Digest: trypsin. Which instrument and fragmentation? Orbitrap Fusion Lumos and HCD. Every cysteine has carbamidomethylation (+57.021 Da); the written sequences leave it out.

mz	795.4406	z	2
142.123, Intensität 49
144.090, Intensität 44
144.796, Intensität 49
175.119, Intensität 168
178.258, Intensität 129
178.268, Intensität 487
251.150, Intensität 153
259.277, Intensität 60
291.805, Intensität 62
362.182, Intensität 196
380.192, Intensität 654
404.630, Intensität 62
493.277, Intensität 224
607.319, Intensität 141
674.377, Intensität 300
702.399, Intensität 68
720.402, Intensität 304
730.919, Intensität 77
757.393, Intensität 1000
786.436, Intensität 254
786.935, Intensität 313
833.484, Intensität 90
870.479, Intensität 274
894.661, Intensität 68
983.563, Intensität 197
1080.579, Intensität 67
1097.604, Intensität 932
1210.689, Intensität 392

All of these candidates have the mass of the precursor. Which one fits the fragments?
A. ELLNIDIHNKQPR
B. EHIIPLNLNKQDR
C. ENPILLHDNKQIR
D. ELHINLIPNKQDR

Best fit: D

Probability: 0.99
Annotated peaks:
mz,ion
175.12,y1
251.15,LH internal
362.18,b3-H2O
380.19,b3
493.28,b4
607.32,b5
674.38,y11(2+)
720.40,b6
730.92,y12(2+)
757.39,y6
786.44,prec-H2O(2+)
786.94,prec-H2O(2+) 13C
833.48,b7
870.48,y7
983.56,y8
1080.58,y9-NH3
1097.60,y9
1210.69,y10